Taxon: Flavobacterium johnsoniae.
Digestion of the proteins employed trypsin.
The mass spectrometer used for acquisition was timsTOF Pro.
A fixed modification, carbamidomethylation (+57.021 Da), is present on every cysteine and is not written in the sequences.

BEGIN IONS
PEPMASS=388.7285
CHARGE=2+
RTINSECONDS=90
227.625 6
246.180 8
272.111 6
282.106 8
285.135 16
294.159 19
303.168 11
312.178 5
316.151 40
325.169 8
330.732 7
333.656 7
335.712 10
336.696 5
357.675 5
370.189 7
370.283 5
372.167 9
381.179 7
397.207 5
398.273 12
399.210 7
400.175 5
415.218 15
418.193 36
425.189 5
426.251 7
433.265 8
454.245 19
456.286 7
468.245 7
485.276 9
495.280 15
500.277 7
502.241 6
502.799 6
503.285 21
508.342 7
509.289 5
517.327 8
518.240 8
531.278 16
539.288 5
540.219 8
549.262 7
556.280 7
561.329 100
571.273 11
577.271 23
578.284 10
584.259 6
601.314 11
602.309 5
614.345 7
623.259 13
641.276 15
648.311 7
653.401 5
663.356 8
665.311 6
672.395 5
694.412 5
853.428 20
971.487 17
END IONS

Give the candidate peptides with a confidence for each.
1. SKSDLVK | 0.95

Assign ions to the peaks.
561.329 = y5, 316.151 = SDL internal, 418.193 = b4, 503.285 = a5, 531.278 = b5, 415.218 = SDLV internal, 303.168 = b3, 246.180 = y2, 456.286 = y4-H2O, 672.395 = y6-NH3, 336.696 = y6-NH3++, 400.175 = b4-H2O